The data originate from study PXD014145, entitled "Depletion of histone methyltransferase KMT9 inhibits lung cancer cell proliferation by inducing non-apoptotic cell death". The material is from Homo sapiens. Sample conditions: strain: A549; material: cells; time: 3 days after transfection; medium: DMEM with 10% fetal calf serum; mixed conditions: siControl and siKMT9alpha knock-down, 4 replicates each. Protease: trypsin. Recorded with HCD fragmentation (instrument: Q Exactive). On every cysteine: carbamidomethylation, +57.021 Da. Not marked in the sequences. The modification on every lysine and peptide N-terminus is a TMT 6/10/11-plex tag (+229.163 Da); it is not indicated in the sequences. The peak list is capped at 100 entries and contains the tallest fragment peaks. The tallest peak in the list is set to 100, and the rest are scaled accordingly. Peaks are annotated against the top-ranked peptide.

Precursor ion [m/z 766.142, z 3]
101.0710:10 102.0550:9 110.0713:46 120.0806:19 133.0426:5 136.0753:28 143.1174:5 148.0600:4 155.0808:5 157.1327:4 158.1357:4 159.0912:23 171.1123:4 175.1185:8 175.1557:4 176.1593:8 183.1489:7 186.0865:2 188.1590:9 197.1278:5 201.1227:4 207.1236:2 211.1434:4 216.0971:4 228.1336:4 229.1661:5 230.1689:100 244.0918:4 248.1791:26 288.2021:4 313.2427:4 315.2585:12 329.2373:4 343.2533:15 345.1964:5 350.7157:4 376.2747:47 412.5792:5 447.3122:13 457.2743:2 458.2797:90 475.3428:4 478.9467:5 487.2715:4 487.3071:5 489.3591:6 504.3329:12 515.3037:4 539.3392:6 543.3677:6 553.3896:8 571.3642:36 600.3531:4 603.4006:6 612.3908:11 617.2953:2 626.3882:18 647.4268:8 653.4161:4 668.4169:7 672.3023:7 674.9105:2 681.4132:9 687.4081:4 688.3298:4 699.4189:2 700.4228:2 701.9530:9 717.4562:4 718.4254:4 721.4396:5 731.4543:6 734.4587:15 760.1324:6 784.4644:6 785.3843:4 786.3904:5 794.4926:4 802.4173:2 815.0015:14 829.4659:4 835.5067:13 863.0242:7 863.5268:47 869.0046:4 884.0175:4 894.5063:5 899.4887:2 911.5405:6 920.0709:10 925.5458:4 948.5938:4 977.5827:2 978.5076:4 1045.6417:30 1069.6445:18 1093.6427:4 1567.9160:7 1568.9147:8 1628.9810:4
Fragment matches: 376.27 y(1)+, 447.31 y(2)+, 647.43 y(4)+, 734.46 y(5)+, 835.51 y(6)+, 948.59 y(7)+, 1045.64 y(8)+, 701.95 y(9)++, 1628.98 y(11)+, 815.00 y(11)++, 863.53 y(12)++, 920.07 y(13)++, 977.58 y(14)++, 343.25 b(1)+, 458.28 b(2)+, 571.36 b(3)+, 668.42 b(4)+, 894.51 b(6)+, 626.39 b(7)++, 674.91 b(8)++, 731.45 b(9)++, 869.00 b(12)++, 925.55 b(13)++, 315.26 a(1)+, 543.37 a(3)+, 760.13 precursor-H2O+++, 183.15 internal LP-CO, 201.12 internal SL, 211.14 internal LP, 487.31 internal EK, 681.41 internal PPEK, 794.49 internal PEKPL, 102.06 immonium E, 230.17 whole tag
Top candidate: LDLPPEKPLTSSLAK
Posterior probability: 99%
Modified residues: only the fixed ones; Elemental formula: C97[13C]12H185N20[15N]3O29; Calculated monoisotopic mass: 2295.4022 Da; Explained intensity: 55%; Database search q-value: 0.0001; Taxon: Homo sapiens; Observed mass: 2295.404 Da